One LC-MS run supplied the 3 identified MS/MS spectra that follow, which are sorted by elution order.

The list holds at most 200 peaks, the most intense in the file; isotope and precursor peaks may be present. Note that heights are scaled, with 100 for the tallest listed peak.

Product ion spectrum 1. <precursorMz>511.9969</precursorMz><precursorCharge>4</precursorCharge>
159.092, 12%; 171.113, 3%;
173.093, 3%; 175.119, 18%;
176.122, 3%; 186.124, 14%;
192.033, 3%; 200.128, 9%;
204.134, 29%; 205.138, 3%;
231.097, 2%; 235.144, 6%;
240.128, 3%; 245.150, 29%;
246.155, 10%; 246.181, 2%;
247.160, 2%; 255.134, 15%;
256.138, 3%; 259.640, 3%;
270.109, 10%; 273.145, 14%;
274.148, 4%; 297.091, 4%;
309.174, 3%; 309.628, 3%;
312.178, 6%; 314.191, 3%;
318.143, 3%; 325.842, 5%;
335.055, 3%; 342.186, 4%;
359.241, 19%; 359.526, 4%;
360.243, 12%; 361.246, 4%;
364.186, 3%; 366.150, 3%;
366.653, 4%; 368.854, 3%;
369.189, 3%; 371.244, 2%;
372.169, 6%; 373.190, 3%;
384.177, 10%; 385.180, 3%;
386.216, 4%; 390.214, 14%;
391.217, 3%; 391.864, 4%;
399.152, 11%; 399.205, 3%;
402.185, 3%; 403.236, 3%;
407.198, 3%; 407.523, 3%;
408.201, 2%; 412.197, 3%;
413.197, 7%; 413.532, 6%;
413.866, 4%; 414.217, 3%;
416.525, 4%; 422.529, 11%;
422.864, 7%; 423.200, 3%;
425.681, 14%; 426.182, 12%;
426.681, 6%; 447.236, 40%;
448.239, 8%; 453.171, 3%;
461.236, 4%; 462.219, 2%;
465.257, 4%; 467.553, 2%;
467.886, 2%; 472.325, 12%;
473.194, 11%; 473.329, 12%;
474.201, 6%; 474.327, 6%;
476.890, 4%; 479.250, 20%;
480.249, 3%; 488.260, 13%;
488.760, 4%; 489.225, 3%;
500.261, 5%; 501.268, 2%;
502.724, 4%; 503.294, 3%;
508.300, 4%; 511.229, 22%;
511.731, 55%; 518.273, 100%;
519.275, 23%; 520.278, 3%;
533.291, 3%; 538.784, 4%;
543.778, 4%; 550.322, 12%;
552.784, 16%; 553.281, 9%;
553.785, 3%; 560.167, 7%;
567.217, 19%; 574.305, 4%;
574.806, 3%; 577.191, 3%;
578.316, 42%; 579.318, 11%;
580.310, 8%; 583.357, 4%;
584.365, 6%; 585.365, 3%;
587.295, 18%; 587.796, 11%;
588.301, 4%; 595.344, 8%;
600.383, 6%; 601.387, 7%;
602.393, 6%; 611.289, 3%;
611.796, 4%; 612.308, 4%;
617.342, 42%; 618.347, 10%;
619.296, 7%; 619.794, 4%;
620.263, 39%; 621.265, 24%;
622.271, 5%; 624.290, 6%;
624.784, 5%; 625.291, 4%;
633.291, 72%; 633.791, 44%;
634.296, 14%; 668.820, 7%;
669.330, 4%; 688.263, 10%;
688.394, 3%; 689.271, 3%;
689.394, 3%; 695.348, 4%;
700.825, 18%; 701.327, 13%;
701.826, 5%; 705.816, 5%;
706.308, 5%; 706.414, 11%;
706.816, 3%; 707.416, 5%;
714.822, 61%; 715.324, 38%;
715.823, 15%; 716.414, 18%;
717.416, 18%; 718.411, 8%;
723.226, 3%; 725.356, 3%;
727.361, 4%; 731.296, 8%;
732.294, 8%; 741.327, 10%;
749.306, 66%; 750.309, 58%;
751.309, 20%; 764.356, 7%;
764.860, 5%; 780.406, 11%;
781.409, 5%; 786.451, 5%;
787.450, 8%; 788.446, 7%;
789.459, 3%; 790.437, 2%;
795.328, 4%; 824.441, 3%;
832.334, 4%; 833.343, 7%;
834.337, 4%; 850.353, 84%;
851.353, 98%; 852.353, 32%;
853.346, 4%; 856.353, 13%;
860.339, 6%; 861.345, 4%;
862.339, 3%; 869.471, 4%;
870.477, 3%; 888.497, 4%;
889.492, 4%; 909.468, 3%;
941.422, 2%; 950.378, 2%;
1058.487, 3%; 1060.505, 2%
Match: RNAHVKPGDEC[+58.0055]YVAGWGK (prob. 90%)
Protein match: Granzyme C (Gzmc, P08882); Location: 133-150; Neutral mass: 2043.958 Da
Peak assignments: imm. W = 159.092; y2-H2O = 186.124; y2 = 204.134; y2 isotope = 205.138; b4²⁺ = 240.128; y5²⁺ = 259.640; internal-PGD = 270.109; y6²⁺ = 309.174; a3 = 314.191; b9³⁺ = 325.842; b3 = 342.186; b10³⁺ = 368.854; b10³⁺ isotope = 369.189; internal-AGWG = 372.169; y3-NH3 = 373.190; y3 = 390.214; y3 isotope = 391.217; internal-PGDE = 399.152; internal-VAGW = 414.217; b11³⁺ = 422.529; b11³⁺ isotope = 422.864; b11³⁺ 2nd isotope = 423.200; y4 = 447.236; y4 isotope = 448.239; b4-H2O = 461.236; b4-NH3 = 462.219; b12³⁺ = 476.890; b4 = 479.250; b4 isotope = 480.249; b9²⁺ = 488.260; b9²⁺ isotope = 488.760; y5 = 518.273; y5 isotope = 519.275; y5 2nd isotope = 520.278; b10-H2O²⁺ = 543.778; a5 = 550.322; b10²⁺ = 552.784; b10²⁺ isotope = 553.281; b10²⁺ 2nd isotope = 553.785; internal-PGDEC[+58.0055] = 560.167; b5 = 578.316; b5 isotope = 579.318; y6 = 617.342; y6 isotope = 618.347; b11-H2O²⁺ = 624.290; b11-H2O²⁺ isotope = 624.784; b11-H2O²⁺ 2nd isotope = 625.291; b11²⁺ = 633.291; b11²⁺ isotope = 633.791; b11²⁺ 2nd isotope = 634.296; b6-H2O = 688.394; b6-NH3 = 689.394; b12-H2O²⁺ = 705.816; b12-NH3²⁺ = 706.308; b6 = 706.414; b12-NH3²⁺ isotope = 706.816; b6 isotope = 707.416; b12²⁺ = 714.822; b12²⁺ isotope = 715.324; b12²⁺ 2nd isotope = 715.823; internal-PGDEC[+58.0055]Y = 723.226; b13²⁺ = 764.356; b13²⁺ isotope = 764.860; y7 = 780.406; y7 isotope = 781.409; y8 = 941.422

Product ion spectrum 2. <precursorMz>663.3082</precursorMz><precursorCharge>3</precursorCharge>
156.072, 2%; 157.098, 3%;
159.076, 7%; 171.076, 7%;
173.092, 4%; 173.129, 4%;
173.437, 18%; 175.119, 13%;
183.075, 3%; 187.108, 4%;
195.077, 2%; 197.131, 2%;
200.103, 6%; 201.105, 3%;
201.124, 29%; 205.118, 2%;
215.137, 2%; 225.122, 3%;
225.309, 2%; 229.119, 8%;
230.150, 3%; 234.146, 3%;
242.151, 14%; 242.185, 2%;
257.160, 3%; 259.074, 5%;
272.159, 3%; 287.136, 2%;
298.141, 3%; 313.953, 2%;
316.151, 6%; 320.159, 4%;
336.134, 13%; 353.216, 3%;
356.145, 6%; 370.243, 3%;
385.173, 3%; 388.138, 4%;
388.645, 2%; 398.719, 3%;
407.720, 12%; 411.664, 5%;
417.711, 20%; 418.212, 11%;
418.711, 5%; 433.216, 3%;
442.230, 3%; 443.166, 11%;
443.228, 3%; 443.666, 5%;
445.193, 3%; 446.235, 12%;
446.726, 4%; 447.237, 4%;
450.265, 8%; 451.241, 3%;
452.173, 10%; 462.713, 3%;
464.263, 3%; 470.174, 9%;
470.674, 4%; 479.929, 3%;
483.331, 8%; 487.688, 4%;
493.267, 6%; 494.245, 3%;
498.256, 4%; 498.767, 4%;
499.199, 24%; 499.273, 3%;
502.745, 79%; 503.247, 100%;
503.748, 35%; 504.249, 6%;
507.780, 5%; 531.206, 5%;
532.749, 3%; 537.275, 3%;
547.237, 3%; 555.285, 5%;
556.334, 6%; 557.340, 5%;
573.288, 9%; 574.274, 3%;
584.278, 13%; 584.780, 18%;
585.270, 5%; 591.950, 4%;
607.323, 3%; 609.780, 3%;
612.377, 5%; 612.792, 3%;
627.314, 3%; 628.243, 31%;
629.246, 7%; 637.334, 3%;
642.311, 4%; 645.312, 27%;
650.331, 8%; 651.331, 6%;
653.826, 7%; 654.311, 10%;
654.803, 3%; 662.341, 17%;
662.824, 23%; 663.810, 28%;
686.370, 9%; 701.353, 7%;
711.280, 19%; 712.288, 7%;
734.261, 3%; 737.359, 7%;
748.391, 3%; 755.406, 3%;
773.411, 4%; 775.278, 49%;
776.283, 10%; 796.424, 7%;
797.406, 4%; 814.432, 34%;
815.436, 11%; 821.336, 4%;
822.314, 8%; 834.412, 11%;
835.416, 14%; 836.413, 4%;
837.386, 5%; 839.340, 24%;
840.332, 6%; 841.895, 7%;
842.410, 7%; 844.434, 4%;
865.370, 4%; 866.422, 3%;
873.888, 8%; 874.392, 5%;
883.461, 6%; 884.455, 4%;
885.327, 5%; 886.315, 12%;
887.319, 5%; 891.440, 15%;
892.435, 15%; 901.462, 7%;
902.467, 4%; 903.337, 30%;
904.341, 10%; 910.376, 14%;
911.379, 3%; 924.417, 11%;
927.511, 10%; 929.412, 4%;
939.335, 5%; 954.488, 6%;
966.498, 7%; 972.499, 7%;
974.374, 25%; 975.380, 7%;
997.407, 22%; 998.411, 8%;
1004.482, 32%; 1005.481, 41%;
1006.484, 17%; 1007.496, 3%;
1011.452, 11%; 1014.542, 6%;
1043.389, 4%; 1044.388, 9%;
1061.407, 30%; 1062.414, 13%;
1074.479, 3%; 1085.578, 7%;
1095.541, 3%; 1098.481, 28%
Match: IQKLESDISAQM[+15.9949]EYC[+58.0055]R (prob. 90%)
Protein match: Fibrinogen beta chain (Fgb, Q8K0E8); Location: 199-214; Neutral mass: 1986.903 Da
Peak assignments: y1 = 175.119; b2-NH3 = 225.122; b2 = 242.151; internal-ISA = 272.159; internal-SAQ = 287.136; internal-SDI-H2O = 298.141; internal-SDI = 316.151; y2 = 336.134; b3-NH3 = 353.216; y5-CH4SO²⁺ = 356.145; b3 = 370.243; y5²⁺ = 388.138; y5²⁺ isotope = 388.645; b7-H2O²⁺ = 398.719; b7²⁺ = 407.720; y6-H2O²⁺ = 443.166; y6-H2O²⁺ isotope = 443.666; internal-LESD = 445.193; y6²⁺ = 452.173; b8²⁺ = 464.263; b4 = 483.331; y7²⁺ = 487.688; b9-H2O²⁺ = 498.767; y3 = 499.199; b9-H2O²⁺ isotope = 499.273; b9²⁺ = 507.780; y8²⁺ = 531.206; b11²⁺ = 607.323; b5 = 612.377; y4 = 628.243; y4 isotope = 629.246; y5-CH4SO = 711.280; y5-CH4SO isotope = 712.288; y5 = 775.278; y5 isotope = 776.283; b7-H2O = 796.424; b7-NH3 = 797.406; b7 = 814.432; b7 isotope = 815.436; y6-CH4SO = 839.340; y6-CH4SO isotope = 840.332; y14-CH4SO²⁺ = 841.895; y14-CH4SO²⁺ isotope = 842.410; y14-NH3²⁺ = 865.370; y14²⁺ = 873.888; y14²⁺ isotope = 874.392; y6-H2O = 885.327; y6-NH3 = 886.315; y6-NH3 isotope = 887.319; y6 = 903.337; y6 isotope = 904.341; y7-CH4SO = 910.376; y7-CH4SO isotope = 911.379; b8 = 927.511; y15-NH3²⁺ = 929.412; y7 = 974.374; y7 isotope = 975.380; y8-CH4SO = 997.407; y8-CH4SO isotope = 998.411; b9 = 1014.542; y8-H2O = 1043.389; y8-NH3 = 1044.388; y8 = 1061.407; y8 isotope = 1062.414; b10 = 1085.578

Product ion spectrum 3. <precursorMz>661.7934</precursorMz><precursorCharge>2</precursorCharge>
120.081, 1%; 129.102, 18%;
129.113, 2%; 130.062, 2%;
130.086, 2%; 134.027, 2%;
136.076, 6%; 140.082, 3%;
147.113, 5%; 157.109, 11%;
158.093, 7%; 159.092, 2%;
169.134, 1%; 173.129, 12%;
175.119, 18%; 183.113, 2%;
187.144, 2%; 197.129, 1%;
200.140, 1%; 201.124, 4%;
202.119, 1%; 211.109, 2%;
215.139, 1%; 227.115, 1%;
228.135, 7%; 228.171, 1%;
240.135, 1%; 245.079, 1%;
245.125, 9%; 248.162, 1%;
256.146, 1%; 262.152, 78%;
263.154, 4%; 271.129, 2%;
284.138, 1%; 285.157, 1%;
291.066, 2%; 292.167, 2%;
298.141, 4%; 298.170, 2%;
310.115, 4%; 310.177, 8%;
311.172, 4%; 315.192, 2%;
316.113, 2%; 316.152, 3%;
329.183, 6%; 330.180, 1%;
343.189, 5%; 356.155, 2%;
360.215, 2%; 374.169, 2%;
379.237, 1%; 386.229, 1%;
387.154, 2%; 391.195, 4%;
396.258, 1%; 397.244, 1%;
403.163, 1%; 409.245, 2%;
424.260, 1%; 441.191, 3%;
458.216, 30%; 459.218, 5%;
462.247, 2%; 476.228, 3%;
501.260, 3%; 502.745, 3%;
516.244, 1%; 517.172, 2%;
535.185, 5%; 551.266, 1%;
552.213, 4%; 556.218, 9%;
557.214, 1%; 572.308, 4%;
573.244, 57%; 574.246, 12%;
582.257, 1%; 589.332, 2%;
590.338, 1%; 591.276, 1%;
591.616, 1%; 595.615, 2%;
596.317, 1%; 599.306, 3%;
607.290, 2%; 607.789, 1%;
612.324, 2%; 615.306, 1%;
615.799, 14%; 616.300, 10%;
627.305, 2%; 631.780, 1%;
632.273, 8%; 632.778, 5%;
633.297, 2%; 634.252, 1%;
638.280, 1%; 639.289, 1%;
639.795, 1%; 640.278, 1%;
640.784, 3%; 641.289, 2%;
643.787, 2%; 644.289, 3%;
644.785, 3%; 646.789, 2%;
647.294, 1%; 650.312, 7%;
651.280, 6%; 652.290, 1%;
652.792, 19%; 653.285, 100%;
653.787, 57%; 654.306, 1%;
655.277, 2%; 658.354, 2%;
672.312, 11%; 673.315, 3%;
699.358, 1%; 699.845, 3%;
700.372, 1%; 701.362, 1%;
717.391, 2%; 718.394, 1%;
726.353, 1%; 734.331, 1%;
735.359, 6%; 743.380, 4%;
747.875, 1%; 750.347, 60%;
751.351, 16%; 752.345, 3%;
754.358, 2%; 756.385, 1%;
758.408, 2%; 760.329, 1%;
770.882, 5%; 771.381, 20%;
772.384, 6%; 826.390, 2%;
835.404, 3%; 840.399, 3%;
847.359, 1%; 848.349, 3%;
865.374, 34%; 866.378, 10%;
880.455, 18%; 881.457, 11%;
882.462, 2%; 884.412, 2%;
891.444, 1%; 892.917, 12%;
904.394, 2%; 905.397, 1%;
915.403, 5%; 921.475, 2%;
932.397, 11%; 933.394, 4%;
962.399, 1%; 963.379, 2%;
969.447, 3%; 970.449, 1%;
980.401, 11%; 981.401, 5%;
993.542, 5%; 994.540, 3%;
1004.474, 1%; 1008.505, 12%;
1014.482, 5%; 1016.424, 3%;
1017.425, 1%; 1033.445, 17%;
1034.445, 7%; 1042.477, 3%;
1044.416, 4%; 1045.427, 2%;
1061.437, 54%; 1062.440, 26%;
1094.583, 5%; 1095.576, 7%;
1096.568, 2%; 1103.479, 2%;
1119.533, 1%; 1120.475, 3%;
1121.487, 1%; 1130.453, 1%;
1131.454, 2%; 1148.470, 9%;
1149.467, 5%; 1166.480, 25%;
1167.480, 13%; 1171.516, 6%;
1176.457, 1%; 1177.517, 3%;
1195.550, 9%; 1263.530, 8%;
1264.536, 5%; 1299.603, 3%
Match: RWDDVVC[+58.0055]ESR (prob. 90%)
Protein match: Laminin subunit beta-2 (Lamb2, Q61292); Location: 199-208; Neutral mass: 1321.572 Da
Peak assignments: a1 = 129.113; y1-H2O = 157.109; y1-NH3 = 158.093; imm. W = 159.092; y1 = 175.119; y2-NH3 = 245.125; y2 = 262.152; y2 isotope = 263.154; internal-C[+58.0055]E = 291.066; a2 = 315.192; b2 = 343.189; y3-NH3 = 374.169; y3 = 391.195; b3-NH3 = 441.191; b3 = 458.216; b3 isotope = 459.218; y4-NH3 = 535.185; y4 = 552.213; b4-NH3 = 556.218; b4-NH3 isotope = 557.214; b4 = 573.244; b4 isotope = 574.246; y5-NH3 = 634.252; y5 = 651.280; y5 isotope = 652.290; precursor-H2O²⁺ = 652.792; precursor-NH3²⁺ = 653.285; precursor-NH3²⁺ isotope = 653.787; b5-H2O = 654.306; b5 = 672.312; b5 isotope = 673.315; a6 = 743.380; y6 = 750.347; y6 isotope = 751.351; y6 2nd isotope = 752.345; b6-NH3 = 754.358; b6 = 771.381; b6 isotope = 772.384; y7-H2O = 847.359; y7-NH3 = 848.349; y7 = 865.374; y7 isotope = 866.378; a7 = 904.394; a7 isotope = 905.397; b7 = 932.397; b7 isotope = 933.394; y8-H2O = 962.399; y8-NH3 = 963.379; y8 = 980.401; y8 isotope = 981.401; a8 = 1033.445; a8 isotope = 1034.445; b8-NH3 = 1044.416; b8-NH3 isotope = 1045.427; b8 = 1061.437; b8 isotope = 1062.440; a9 = 1120.475; a9 isotope = 1121.487; b9-H2O = 1130.453; b9-NH3 = 1131.454; b9 = 1148.470; b9 isotope = 1149.467; y9 = 1166.480; y9 isotope = 1167.480

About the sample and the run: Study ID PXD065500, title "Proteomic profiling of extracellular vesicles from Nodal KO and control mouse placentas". Sample origin: Mus musculus. Extracellular vesicles were isolated from embryonic day 10.5 placentas of control mice and mice with a uterine-specific Nodal knockout. Proteomes of the vesicles were compared to see whether they reflect impaired placentation and midgestational pregnancy complications. Recorded for this sample: material: placental extracellular vesicles; time: embryonic day 10.5; extract: size exclusion chromatography EVs, gel band. Proteins were proteolysed with trypsin. The spectra were recorded on Orbitrap Fusion.